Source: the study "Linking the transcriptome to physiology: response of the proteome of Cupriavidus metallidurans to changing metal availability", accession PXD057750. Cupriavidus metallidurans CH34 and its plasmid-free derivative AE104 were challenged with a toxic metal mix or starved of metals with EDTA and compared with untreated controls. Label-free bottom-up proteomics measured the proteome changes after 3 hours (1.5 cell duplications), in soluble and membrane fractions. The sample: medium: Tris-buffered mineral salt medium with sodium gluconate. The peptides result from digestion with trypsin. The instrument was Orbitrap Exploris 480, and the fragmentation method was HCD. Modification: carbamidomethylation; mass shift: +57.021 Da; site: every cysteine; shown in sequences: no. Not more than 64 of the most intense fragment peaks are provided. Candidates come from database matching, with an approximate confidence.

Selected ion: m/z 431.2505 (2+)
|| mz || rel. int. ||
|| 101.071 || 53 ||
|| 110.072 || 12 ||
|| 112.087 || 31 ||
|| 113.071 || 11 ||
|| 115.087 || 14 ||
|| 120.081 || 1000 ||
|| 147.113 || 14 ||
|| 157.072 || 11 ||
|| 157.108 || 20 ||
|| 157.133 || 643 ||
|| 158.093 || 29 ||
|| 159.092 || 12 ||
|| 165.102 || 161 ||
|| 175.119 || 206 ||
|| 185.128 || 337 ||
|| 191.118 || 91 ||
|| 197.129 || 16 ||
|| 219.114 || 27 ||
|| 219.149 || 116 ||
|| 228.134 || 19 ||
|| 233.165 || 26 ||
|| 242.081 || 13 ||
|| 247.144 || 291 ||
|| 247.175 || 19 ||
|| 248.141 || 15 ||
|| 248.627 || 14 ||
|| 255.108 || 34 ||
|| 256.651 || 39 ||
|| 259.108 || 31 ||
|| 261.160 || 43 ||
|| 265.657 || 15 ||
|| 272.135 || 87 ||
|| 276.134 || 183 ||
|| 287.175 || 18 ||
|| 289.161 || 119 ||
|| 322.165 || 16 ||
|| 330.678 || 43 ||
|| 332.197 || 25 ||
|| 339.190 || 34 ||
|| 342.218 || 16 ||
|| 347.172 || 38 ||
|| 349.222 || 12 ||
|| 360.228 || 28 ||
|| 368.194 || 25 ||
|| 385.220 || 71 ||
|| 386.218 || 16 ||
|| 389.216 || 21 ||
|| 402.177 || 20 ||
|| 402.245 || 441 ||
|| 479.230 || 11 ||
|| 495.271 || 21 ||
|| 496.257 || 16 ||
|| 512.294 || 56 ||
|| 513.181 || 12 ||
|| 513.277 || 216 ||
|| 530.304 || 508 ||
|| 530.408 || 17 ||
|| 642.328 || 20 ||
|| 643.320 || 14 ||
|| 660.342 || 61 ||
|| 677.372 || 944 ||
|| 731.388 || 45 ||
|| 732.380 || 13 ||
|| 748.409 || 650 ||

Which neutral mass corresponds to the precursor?
860.486 Da [(m/z − 1.00728) × 2].

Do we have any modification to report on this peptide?
None to report.

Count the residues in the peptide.
Peptide length = 7 residues.

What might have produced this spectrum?
LAFQLNR
Match confidence: 99%

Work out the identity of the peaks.
175.119,y1
289.161,y2
402.245,y3
530.304,y4
265.657,y4^2
677.372,y5
339.190,y5^2
748.409,y6
185.128,b2
332.197,b3
157.108,y1-H2O
158.093,y1-NH3
272.135,y2-NH3
385.220,y3-NH3
512.294,y4-H2O
513.277,y4-NH3
660.342,y5-NH3
330.678,y5-NH3^2
731.388,y6-NH3
157.133,a2
191.118,internal AF-CO
219.114,internal AF
228.134,internal LN
248.141,internal FQ-CO
276.134,internal FQ
347.172,internal AFQ
389.216,internal FQL
101.071,immonium Q
112.087,immonium R-NH3
120.081,immonium F

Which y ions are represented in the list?
y1, y2, y3, y4, y5 and y6.

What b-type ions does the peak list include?
b2 and b3.

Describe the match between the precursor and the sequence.
Calculated m/z: 431.2507; error: -0.5 ppm.